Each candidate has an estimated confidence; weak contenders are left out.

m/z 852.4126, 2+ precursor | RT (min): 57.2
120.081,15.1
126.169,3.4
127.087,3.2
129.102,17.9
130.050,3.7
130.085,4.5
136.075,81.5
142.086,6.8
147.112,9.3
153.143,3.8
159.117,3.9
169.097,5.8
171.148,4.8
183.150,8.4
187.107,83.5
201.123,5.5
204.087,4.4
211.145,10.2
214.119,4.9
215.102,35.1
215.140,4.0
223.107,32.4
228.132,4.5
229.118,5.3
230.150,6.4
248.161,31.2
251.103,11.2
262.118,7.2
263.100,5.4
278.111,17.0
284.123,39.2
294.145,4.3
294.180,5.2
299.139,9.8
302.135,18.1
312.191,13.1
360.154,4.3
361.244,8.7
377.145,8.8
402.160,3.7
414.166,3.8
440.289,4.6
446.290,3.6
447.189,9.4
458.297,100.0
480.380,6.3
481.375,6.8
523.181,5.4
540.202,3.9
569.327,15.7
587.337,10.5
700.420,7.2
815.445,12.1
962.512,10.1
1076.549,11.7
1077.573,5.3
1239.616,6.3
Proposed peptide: DVSYYNFDIEPLTK (confidence 0.99)
Precursor error: +1.0 ppm
Matched intensity: 87%
Bond coverage: 12 of 13
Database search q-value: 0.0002
Observed mass: 1702.811 Da
Specificity: one end was not made by the enzyme
Stretches of unproven order: D1-V2
Fragment assignments:
120.081,immonium F
129.102,y1-H2O
130.085,y1-NH3
136.075,immonium Y
147.112,y1
183.150,PL-CO internal
187.107,a2
201.123,DI-CO internal
211.145,PL internal
215.102,b2
215.140,LT internal
223.107,SY-CO internal
229.118,DI internal
230.150,y2-H2O
248.161,y2
251.103,SY internal
262.118,NF internal
263.100,FD internal
278.111,YN internal
284.123,b3-H2O
294.180,PLT-H2O internal
302.135,b3
312.191,PLT internal
361.244,y3
377.145,NFD internal
414.166,SYY internal
440.289,y4-H2O
447.189,b4-H2O
458.297,y4
569.327,y5-H2O
587.337,y5
700.420,y6
815.445,y7
962.512,y8
1076.549,y9
1239.616,y10

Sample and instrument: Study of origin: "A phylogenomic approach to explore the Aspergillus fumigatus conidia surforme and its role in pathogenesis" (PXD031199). Sample conditions: material: conidial surface peptides (trypsin shaving); medium: potato dextrose agar. The proteins had been digested by trypsin. Analysis was carried out on Q Exactive HF.